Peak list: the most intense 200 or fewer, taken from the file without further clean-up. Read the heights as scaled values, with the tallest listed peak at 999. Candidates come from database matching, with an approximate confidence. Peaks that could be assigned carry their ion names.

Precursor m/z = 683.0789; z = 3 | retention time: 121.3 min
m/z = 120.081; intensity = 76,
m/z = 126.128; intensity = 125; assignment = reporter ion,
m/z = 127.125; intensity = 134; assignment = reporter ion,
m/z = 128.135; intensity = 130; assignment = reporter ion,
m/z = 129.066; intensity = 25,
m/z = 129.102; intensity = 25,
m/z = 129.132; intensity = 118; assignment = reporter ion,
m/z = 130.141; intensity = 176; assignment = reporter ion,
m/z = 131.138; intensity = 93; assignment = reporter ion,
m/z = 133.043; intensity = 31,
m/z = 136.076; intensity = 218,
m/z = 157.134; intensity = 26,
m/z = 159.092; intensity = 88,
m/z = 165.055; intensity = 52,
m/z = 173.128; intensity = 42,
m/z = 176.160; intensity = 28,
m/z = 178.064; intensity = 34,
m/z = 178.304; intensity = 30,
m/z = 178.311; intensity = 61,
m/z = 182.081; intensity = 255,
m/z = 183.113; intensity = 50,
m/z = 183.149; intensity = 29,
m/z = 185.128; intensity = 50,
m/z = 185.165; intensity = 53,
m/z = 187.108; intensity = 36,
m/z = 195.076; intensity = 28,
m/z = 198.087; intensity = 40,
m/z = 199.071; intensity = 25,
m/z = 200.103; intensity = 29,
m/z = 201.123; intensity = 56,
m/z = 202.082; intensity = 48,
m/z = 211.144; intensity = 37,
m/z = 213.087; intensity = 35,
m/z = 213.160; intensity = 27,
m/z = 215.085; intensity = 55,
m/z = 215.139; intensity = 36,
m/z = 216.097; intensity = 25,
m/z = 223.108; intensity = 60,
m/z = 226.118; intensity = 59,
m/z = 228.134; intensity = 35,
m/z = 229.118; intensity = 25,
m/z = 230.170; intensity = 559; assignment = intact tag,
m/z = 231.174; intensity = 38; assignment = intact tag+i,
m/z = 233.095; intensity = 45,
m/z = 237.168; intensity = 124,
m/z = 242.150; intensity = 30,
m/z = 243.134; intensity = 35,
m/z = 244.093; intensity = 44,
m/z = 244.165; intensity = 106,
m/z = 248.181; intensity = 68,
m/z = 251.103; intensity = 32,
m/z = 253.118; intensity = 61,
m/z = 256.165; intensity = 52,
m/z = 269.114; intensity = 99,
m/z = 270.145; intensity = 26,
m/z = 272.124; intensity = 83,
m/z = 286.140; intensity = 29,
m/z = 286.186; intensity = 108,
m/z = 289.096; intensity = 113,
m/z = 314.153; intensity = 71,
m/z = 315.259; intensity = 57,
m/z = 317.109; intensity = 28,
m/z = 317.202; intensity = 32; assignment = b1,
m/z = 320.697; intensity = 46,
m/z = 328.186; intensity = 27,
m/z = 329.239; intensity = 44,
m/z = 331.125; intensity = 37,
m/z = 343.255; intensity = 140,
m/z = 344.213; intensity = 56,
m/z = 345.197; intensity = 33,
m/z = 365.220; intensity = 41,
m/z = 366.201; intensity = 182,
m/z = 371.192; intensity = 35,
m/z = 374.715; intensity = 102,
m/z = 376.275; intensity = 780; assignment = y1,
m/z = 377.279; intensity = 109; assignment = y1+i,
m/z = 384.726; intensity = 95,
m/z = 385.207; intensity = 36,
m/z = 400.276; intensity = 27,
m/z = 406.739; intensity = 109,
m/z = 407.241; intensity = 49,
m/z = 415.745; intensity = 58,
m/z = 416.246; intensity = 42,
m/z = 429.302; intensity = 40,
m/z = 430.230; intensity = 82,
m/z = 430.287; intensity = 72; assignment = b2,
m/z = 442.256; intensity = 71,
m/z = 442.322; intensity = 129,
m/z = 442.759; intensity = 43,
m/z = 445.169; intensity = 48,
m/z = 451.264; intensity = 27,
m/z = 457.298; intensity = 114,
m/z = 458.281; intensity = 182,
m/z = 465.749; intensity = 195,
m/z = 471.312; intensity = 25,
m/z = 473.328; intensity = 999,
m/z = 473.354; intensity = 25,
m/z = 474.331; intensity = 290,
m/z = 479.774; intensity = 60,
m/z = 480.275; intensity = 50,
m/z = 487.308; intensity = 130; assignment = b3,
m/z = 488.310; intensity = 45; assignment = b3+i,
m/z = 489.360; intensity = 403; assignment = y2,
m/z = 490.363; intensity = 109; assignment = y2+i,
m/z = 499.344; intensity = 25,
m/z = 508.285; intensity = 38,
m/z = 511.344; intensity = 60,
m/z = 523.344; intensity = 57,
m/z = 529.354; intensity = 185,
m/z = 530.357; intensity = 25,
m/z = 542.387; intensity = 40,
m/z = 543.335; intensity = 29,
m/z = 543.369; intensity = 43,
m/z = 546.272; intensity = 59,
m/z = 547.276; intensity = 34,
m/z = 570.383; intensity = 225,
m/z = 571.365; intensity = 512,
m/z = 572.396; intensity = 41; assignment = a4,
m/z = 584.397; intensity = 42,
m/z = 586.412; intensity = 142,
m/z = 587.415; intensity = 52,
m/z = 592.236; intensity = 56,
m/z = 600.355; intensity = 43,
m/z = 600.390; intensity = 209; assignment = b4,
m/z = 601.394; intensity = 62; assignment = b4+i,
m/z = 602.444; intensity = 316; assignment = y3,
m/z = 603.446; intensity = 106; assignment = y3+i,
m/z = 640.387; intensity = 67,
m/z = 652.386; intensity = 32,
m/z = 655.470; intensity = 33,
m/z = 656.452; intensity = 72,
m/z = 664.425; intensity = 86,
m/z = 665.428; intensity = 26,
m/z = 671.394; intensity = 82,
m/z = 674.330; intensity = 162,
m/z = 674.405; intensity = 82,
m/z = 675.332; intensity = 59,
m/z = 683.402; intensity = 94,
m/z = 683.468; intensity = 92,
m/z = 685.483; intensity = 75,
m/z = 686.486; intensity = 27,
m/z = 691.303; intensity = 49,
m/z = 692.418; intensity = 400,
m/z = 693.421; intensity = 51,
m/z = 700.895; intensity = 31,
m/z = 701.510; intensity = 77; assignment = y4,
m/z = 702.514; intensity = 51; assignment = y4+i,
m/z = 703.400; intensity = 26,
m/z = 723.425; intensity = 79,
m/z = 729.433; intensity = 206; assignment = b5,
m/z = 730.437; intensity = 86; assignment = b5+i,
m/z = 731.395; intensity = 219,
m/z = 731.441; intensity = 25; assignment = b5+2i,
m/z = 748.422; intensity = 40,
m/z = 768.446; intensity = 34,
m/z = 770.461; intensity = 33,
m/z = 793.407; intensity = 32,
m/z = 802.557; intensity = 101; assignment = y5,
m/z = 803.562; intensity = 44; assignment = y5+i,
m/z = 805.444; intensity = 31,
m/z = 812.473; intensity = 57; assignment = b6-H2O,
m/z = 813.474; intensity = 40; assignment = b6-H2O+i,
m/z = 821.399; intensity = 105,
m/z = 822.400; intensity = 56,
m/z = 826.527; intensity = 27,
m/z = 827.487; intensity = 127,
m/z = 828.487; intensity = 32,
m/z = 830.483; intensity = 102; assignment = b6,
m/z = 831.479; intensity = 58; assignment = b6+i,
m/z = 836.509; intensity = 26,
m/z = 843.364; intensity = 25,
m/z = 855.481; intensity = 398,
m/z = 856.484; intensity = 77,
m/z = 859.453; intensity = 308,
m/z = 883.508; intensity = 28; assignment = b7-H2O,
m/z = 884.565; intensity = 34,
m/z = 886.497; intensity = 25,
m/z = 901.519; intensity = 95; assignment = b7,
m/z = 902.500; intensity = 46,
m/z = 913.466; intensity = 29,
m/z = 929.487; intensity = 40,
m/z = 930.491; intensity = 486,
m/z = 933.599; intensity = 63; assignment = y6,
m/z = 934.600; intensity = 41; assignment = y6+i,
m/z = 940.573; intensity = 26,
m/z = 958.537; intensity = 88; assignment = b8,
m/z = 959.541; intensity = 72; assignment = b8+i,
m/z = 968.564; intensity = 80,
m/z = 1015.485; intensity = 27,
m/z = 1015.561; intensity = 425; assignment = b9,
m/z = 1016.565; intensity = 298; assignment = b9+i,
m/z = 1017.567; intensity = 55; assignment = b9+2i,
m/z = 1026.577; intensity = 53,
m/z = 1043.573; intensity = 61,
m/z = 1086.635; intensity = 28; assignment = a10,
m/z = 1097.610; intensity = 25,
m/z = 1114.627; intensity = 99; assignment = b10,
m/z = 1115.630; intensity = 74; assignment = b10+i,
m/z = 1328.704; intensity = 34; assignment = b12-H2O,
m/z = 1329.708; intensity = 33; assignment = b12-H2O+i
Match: (tmt)-SLGLETAGGVMTVLIK(tmt)
Reliability: 50%
Runners-up: (tmt)-SLGIETAGGVMTVLIK(tmt), 50%
The sequence fits with Ile and with Leu.
Precursor neutral mass: 2046.215 Da

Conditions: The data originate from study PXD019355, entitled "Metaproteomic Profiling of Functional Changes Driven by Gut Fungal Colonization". The sample derives from Mus musculus. Conditions of this sample: material: jejunal tissue. enzyme=trypsin. Fragment spectra were generated by HCD and measured on Orbitrap Fusion Lumos.